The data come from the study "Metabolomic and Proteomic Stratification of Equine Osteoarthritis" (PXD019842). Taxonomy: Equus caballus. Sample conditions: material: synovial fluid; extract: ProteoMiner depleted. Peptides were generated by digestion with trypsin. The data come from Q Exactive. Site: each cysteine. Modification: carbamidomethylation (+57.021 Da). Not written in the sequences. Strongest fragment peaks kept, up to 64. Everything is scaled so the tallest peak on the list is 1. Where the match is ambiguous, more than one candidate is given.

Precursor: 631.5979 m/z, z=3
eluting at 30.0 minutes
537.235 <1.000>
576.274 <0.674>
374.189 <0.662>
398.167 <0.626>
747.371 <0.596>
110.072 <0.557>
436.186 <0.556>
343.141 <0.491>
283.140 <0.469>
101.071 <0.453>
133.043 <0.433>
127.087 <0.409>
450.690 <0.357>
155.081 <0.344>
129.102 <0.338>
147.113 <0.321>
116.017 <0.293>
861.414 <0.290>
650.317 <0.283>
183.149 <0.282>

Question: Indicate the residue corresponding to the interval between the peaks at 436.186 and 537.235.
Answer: Here the gap is 101.049, a match for threonine (T) with its residue mass of 101.048.

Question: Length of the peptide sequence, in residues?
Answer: 18 residues long.

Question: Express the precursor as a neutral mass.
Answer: Applying (m/z − 1.00728) × 3 yields 1891.772 Da.

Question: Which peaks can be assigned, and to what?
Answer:
y1 147.11
y3 436.19
y4 537.24
y5 650.32
y6 747.37
y6(2+) 374.19
y8 861.41
b2 155.08
b3 283.14
b4 398.17
y1-H2O 129.10
a2 127.09
imm(Q) 101.07
imm(C(cam)) 133.04

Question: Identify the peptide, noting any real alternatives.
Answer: PGQDSCQGDSGGPLTCEK (0.99)

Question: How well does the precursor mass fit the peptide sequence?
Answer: By calculation the m/z is 631.5965, which means an error of +2.2 ppm.

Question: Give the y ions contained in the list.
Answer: y1, y3, y4, y5, y6 and y8.